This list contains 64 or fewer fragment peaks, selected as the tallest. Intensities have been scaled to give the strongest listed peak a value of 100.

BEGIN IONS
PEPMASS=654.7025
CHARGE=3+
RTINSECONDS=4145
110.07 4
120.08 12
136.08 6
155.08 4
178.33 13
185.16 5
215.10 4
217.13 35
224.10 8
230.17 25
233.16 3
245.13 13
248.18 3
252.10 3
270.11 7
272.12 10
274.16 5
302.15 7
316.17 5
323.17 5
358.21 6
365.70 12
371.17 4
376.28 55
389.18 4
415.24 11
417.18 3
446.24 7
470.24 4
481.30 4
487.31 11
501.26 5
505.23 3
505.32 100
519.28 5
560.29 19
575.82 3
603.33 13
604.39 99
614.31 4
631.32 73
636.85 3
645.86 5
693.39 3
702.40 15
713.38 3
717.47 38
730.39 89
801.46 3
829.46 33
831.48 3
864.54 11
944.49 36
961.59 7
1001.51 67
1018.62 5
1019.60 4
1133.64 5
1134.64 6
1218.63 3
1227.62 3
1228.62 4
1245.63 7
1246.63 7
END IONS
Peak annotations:
376.28	y1
505.32	y2
604.39	y3
717.47	y4
864.54	y5
961.59	y6
481.30	y6 2+
1018.62	y7
1133.64	y8
446.24	b2
560.29	b3
631.32	b4
730.39	b5
829.46	b6
944.49	b7
1001.51	b8
1245.63	b10
487.31	y2-H2O
693.39	y11-NH3 2+
1227.62	b10-H2O
603.33	a4
702.40	a5
155.08	int. GP
215.10	int. VD
217.13	int. PF-CO
245.13	int. PF
270.11	int. DGP
272.12	int. VDG
302.15	int. GPF
358.21	int. PFL
415.24	int. GPFL
417.18	int. DGPF
120.08	imm. F
230.17	intact tag
1134.64	y8 M+1
1228.62	b10-H2O M+1
1246.63	b10 M+1
Peptide matches:
#1 [TMT6plex]-SENAVVDGPFLVEK[TMT6plex]	0.99
Mods: a TMT 6/10/11-plex tag on the N-terminus and a TMT 6/10/11-plex tag on K14 | Molecular formula: C83[13C]8H146N18[15N]2O27 | Theoretical neutral mass: 1961.0875 Da | Mass error: -1.0 ppm | Bond coverage: 12 of 13 | Source protein: NHL repeat-containing protein 2 (NHLRC2, Q8NBF2) | Protein positions: 574-587 | Species: Homo sapiens

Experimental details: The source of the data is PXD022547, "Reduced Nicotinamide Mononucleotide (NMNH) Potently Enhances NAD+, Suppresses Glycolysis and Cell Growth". The biological material was derived from Homo sapiens. Recorded for this sample: material: cultured cells. Protease used: trypsin. Instrument and fragmentation method: Orbitrap Fusion Lumos, HCD.